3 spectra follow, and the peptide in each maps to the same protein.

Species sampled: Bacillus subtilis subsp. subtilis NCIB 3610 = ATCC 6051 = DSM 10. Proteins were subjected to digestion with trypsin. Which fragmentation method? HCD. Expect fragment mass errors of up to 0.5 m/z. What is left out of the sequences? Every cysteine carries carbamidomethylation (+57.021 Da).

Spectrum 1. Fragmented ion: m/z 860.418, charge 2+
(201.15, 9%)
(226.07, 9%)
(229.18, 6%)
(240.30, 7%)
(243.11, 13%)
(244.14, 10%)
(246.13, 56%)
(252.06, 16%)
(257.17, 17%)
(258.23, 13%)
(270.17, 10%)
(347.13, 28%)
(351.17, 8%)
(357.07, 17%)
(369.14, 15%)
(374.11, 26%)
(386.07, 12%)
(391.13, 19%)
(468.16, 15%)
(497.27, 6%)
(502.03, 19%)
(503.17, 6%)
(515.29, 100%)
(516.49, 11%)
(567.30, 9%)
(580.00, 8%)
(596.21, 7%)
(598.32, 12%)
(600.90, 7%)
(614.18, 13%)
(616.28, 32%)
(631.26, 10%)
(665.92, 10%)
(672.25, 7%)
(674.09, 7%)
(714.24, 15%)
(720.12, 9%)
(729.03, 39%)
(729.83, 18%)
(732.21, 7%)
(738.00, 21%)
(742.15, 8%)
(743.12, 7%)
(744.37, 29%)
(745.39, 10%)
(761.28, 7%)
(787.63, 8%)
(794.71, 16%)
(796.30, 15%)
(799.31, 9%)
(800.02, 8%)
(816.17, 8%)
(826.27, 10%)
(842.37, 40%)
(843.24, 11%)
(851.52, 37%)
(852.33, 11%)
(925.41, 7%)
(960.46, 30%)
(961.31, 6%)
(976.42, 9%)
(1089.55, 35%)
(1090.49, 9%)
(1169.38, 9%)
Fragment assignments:
246.13 y2+ +VK
347.13 y3+ +T
515.29 y5+ +PA
616.28 y6+ +T
744.37 y7+ +K
960.46 y9+ +TD
1089.55 y10+ +E
374.11 b3+ +MNQ
502.03 b4+ +Q
631.26 b5+ +E
976.42 b8+ +ETD
497.27 y5-H2O+
598.32 y6-H2O+
842.37 y8-NH3+
600.90 y11-H2O++
357.07 b3-NH3+
614.18 b5-NH3+
742.15 b6-H2O+
732.21 a6+
729.03 y13-H2O++ or b13-H2O++
738.00 y13++ or b13++
851.52 precursor-H2O++
503.17 b4+ iso1
516.49 y5+ iso1
745.39 y7+ iso1
961.31 y9+ iso1
1090.49 y10+ iso1
Top candidate: MNQQEETDKTPATVK
ID confidence: 0.99

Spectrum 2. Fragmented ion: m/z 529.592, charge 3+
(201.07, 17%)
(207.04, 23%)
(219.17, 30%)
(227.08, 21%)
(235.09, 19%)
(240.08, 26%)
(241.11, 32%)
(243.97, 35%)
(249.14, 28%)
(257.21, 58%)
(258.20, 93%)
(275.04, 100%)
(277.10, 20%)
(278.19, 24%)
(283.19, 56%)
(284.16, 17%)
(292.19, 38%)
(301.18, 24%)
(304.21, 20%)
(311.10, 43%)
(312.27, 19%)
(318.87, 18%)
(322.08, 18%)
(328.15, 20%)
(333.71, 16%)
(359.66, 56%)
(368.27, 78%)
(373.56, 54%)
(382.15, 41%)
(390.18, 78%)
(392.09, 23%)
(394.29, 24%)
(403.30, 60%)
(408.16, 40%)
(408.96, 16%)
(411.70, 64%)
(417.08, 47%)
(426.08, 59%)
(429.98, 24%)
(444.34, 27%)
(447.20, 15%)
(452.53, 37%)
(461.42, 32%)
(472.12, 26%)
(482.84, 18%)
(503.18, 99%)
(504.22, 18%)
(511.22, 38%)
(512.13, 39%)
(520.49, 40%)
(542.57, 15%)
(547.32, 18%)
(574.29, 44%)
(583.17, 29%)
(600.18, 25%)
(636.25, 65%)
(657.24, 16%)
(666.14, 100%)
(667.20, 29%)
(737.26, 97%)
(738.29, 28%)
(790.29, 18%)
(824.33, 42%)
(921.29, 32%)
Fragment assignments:
275.04 y2+ +QK
390.18 y3+ +D
503.18 y4+ +L
666.14 y5+ +Y
333.71 y5++
737.26 y6+ +A
824.33 y7+ +S
292.19 b2+ +KY
600.18 b5+ +HGN
382.15 b6++ +Y
426.08 b7++ +S
921.29 b8+ +A
461.42 b8++
657.24 b11++ +YLD
583.17 b5-NH3+
504.22 y4+ iso1
667.20 y5+ iso1
738.29 y6+ iso1
Top candidate: KYHGNYSAYLDQK
ID confidence: 0.99

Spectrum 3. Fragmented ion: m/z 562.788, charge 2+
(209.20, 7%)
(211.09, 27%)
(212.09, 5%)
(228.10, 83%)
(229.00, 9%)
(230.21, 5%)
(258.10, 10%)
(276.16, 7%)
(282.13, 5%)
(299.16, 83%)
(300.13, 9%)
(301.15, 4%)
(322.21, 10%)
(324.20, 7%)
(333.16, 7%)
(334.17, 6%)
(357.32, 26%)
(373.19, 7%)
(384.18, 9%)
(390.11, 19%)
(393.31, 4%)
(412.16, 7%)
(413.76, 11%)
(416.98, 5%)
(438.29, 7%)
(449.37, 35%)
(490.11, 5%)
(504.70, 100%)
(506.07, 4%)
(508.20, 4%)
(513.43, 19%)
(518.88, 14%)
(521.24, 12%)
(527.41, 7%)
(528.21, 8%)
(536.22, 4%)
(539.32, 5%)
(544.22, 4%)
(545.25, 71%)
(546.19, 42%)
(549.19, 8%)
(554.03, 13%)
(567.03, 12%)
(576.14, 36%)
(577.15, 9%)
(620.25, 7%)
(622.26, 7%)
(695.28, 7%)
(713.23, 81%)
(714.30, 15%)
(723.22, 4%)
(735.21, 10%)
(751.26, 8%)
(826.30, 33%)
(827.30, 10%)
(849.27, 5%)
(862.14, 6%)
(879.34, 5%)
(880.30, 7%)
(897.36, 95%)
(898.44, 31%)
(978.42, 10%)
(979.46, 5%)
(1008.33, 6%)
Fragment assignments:
276.16 y2+ +EK
390.11 y3+ +N
576.14 y5+ +AD
713.23 y6+ +H
357.32 y6++
826.30 y7+ +I
413.76 y7++
897.36 y8+ +A
449.37 y8++
513.43 y9++ +Q
228.10 b2+ +VQ
299.16 b3+ +A
412.16 b4+ +I
549.19 b5+ +H
620.25 b6+ +A
735.21 b7+ +D
849.27 b8+ +N
978.42 b9+ +E
258.10 y2-H2O+
373.19 y3-NH3+
695.28 y6-H2O+
879.34 y8-H2O+
880.30 y8-NH3+
1008.33 y9-NH3+
211.09 b2-NH3+
282.13 b3-NH3+
384.18 a4+
521.24 a5+
554.03 precursor-H2O++
577.15 y5+ iso1
714.30 y6+ iso1
827.30 y7+ iso1
898.44 y8+ iso1
979.46 b9+ iso1
Top candidate: VQAIHADNEK
ID confidence: 0.99

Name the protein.
Putative ATP-binding protein YdiF (ydiF, O05519).

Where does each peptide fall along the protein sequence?
KYHGNYSAYLDQK (239-251), MNQQEETDKTPATVK (542-556), VQAIHADNEK (613-622).

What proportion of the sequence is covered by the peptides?
Coverage by residue: 38 of 642 (6%).